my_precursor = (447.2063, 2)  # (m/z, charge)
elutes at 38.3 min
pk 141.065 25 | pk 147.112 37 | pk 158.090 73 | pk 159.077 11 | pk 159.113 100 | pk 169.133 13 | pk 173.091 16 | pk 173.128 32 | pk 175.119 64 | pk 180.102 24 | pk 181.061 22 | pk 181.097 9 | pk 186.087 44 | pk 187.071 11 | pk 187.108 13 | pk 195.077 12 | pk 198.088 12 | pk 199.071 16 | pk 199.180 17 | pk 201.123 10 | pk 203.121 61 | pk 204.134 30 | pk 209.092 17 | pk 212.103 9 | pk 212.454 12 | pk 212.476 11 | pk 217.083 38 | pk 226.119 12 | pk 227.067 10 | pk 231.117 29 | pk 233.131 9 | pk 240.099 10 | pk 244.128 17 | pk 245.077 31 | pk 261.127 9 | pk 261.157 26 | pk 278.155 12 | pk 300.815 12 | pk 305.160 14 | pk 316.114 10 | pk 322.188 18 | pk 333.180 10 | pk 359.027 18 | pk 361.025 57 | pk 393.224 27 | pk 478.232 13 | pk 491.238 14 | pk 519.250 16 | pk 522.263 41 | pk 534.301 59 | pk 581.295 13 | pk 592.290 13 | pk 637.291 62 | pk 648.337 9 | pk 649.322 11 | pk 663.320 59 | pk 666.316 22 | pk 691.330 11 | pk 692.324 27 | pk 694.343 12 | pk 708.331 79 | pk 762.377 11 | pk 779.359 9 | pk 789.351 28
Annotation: y1 +R 175.119, y2 +F 322.188, y3 +A 393.224, y4 +E 522.263, y5 +D 637.291, y6 +A 708.331, y7 +A 779.359, b2 +NA 186.087, y2-NH3 305.160, b3-NH3 240.099, a2 158.090, internal-ADE 316.114
Ranked matches:
1) NAADEAFR - good
Chemical formula: C37H56N12O14 | Calculated mass: 892.4039 Da | Mass error: -6.5 ppm | Explained intensity: 29% | Bonds covered: 7 of 7 | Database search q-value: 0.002 | Protein match: Glycerol-3-phosphate acyltransferase 1, mitochondrial (Gpam, P97564) | Order not fixed by the main ion series: none

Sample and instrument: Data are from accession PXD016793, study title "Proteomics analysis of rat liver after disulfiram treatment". Organism of origin: Rattus norvegicus. Recorded for this sample: strain: Sprague-Dawley; material: liver; treatment: none (standard diet alone); dose: 0 mg/kg body weight; medium: standard diet; time: 12 weeks. enzyme=trypsin. Instrument: Q Exactive (fragmentation by HCD).